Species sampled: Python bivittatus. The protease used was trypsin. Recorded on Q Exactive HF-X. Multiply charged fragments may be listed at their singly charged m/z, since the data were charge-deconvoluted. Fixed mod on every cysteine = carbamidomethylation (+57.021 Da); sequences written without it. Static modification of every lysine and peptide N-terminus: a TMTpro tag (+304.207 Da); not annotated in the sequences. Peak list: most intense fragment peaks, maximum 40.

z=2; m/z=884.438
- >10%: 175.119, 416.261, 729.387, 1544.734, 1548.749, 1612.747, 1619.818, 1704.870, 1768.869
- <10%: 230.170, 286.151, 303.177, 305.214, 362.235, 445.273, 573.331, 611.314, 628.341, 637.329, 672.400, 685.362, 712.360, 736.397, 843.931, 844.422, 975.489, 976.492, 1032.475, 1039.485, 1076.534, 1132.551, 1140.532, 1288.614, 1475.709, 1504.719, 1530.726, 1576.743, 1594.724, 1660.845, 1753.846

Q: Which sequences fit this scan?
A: GM(+15.99)QVGMDTPDIQR
Posterior probability: 0.99

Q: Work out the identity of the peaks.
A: y1 175.119 | y2 303.177 | y3 416.261 | y5 628.341 | y6 729.387 | y7 844.422 | y9 1032.475 | b1 362.235 | b3 637.329 | b4 736.397 | b7 1039.485 | b8 1140.532 | y2-NH3 286.151 | y5-NH3 611.314 | y6-NH3 712.360 | b2-CH4SO 445.273 | b3-CH4SO 573.331 | b4-CH4SO 672.400 | b7-CH4SO 975.489 | b8-CH4SO 1076.534 | b10-CH4SO 1288.614 | tag ion 305.214 | b7-CH4SO isotope 976.492

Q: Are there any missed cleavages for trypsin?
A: No site was missed.

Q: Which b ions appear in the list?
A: b1, b3, b4, b7 and b8.